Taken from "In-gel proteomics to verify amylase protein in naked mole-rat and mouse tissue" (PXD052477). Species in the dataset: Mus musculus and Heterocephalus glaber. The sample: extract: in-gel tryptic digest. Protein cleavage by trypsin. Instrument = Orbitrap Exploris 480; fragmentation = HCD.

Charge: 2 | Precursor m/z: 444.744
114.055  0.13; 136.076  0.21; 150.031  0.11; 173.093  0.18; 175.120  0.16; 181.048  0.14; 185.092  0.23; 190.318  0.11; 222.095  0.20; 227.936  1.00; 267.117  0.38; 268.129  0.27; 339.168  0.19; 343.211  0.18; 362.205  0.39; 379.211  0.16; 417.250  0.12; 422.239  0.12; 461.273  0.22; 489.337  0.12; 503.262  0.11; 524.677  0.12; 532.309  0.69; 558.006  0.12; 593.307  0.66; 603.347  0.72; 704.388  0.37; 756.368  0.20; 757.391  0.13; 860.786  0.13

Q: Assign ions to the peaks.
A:
362.205,y4
461.273,y5 +V
532.309,y6 +A
603.347,y7 +A
704.388,y8 +T
114.055,b1 +(+42.01)-A
185.092,b2 +A
379.211,y9-H2O(2+)
268.129,b3-H2O
339.168,b4-H2O
173.093,AT internal

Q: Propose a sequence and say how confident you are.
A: (+42.01)-AATAAVSGAK
Confidence: 99%

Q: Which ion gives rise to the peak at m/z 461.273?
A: Assignment for m/z 461.273: y5, i.e. the last 5 residues (VSGAK), charge 1+.

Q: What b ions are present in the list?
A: b1 and b2.